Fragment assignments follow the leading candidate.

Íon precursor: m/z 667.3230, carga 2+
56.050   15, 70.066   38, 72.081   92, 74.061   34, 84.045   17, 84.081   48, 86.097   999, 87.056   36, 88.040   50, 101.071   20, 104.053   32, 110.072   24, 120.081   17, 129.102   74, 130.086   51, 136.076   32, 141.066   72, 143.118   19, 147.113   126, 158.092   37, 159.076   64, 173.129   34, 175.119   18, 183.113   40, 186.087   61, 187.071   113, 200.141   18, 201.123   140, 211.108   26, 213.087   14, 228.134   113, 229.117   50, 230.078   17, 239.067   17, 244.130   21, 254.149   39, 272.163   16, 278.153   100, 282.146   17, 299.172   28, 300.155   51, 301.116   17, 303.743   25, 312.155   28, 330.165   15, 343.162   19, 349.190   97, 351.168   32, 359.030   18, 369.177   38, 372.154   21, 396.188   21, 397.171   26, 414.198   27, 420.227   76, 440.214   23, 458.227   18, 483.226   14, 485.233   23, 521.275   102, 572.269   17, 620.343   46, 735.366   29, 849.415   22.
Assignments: 147.113 is y1, 278.153 is y2, 349.190 is y3, 420.227 is y4, 521.275 is y5, 620.343 is y6, 735.366 is y7, 849.415 is y8, 187.071 is b2, 300.155 is b3, 414.198 is b4, 485.233 is b5, 129.102 is y1-H2O, 130.086 is y1-NH3, 282.146 is b3-H2O, 396.188 is b4-H2O, 397.171 is b4-NH3, 159.076 is a2, 272.163 is a3, 158.092 is internal NA-CO, 173.129 is internal VT-CO, 183.113 is internal VT-H2O, 186.087 is internal NA, 200.141 is internal LN-CO, 201.123 is internal VT, 228.134 is internal LN, 229.117 is internal DL, 230.078 is internal ND, 244.130 is internal TAA, 299.172 is internal LNA, 301.116 is internal AND, 343.162 is internal DLN, 72.081 is imm V, 74.061 is imm T, 84.081 is imm K-NH3, 86.097 is imm L/I, 87.056 is imm N, 88.040 is imm D, 104.053 is imm M
Proposed peptides:
1. ADLNANDVTAAMK (very strong)
Modifications: none; Chemical formula: C54H92N16O21S; Error: -2.2 ppm; Explained intensity: 83%; From protein: Large ribosomal subunit protein uL11 (rplK, A0A3F3H0T5); Organism: Fructobacillus tropaeoli; Residues the ladder does not order: A1-D2

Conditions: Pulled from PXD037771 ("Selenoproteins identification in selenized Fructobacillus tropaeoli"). The biological source of the sample is Fructobacillus tropaeoli. Recorded for this sample: strain: CRL 2034; material: cell-free extract; medium: MRSf; time: 24 h growth; extract: size-exclusion chromatography selenium peak fraction, trypsin digest. Protease used: trypsin. The mass spectrometer used was Q Exactive HF, with HCD as the fragmentation method.